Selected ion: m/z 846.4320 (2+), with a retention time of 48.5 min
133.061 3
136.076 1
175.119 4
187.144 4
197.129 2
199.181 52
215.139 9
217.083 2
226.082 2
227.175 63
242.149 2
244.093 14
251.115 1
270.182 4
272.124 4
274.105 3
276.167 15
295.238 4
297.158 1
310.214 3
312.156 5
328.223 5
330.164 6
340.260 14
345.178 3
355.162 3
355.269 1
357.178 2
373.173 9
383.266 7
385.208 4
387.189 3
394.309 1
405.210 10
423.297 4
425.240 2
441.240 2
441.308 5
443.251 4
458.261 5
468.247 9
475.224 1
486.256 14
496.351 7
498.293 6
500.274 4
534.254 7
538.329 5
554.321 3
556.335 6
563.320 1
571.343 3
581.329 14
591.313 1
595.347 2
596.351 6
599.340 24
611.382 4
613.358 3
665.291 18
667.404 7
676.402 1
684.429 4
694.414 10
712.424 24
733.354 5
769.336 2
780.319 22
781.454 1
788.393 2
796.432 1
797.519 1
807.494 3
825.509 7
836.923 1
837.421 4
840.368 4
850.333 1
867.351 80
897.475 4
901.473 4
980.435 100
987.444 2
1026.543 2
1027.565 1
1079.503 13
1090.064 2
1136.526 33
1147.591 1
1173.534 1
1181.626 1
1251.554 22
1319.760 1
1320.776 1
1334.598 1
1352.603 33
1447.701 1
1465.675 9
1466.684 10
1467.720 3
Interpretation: LIITDGVISDMEETR (prob. 0.99)
PTMs: none
Formula: C71H122N18O27S
Error: +2.8 ppm
Share of listed intensity explained: 77%
Bond coverage: 13 of 14
Species: Homo sapiens
Precursor neutral mass: 1690.849 Da
Residues whose order the peaks leave open: none
Marked peaks: 175.119: y1, 187.144: int(IT-CO), 197.129: int(IT-H2O), 199.181: a2, 215.139: int(IT), 217.083: int(TD), 227.175: b2, 270.182: int(GVI), 272.124: int(DGV), 274.105: int(TDG), 276.167: y2, 310.214: int(IIT-H2O), 312.156: int(ITD-H2O), 328.223: int(IIT), 330.164: int(ITD), 340.260: b3, 373.173: int(TDGV), 385.208: int(DGVI), 387.189: int(ITDG), 405.210: y3, 423.297: b4-H2O, 441.308: b4, 443.251: int(IITD), 534.254: y4, 538.329: b5-H2O, 556.335: b5, 595.347: b6-H2O, 613.358: b6, 665.291: y5, 684.429: a7, 694.414: b7-H2O, 712.424: b7, 780.319: y6, 797.519: a8, 807.494: b8-H2O, 825.509: b8, 837.421: precursor-H2O(2+), 850.333: y7-NH3, 867.351: y7, 980.435: y8, 1027.565: b10, 1079.503: y9, 1136.526: y10, 1251.554: y11, 1334.598: y12-H2O, 1352.603: y12, 1465.675: y13, 1466.684: y13 M+1

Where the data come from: Material from Homo sapiens was analysed. Ions fragmented via HCD.